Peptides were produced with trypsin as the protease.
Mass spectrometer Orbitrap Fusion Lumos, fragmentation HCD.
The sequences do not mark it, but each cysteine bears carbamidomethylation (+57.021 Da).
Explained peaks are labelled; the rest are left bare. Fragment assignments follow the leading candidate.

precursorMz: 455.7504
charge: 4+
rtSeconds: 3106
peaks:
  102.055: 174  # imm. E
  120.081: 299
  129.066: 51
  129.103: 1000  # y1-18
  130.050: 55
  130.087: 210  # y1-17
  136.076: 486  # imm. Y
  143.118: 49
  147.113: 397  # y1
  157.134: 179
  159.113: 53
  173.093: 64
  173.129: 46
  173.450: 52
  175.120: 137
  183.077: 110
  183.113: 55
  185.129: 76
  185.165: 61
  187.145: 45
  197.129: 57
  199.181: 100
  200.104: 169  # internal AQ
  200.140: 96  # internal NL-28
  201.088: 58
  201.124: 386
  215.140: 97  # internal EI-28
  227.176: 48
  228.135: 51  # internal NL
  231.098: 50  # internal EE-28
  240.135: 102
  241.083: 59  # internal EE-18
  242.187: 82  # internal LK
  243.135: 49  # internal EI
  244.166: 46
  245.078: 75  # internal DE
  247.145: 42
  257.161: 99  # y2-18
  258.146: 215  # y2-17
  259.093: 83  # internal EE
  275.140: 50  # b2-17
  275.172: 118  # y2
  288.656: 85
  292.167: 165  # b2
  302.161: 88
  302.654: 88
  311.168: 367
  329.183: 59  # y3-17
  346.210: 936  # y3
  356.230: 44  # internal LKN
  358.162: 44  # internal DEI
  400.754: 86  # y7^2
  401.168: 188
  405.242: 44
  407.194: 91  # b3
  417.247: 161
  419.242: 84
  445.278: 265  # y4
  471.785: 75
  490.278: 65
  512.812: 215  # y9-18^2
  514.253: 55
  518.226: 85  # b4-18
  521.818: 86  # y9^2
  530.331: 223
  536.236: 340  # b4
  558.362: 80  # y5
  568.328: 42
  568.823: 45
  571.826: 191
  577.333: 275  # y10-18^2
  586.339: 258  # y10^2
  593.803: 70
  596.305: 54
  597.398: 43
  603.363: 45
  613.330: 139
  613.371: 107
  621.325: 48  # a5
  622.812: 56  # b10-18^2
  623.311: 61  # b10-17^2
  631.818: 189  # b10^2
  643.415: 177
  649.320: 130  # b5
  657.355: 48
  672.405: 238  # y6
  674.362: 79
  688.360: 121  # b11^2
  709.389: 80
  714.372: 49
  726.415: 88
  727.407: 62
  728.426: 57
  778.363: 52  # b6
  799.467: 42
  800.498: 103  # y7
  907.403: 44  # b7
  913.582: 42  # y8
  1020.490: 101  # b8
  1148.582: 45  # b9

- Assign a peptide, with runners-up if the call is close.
  YKDEIEELKNLVAQK
Certainty: confident
Lower-ranked matches: none close

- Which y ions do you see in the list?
  y1, y2, y3, y4, y5, y6, y7, y8, y9 and y10.

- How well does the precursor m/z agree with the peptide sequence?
  By calculation the m/z is 455.7505, which means an error of -0.1 ppm.

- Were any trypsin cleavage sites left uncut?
  The peptide has 2, after K2 and K9.

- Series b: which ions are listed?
  b2, b3, b4, b5, b6, b7, b8, b9, b10 and b11.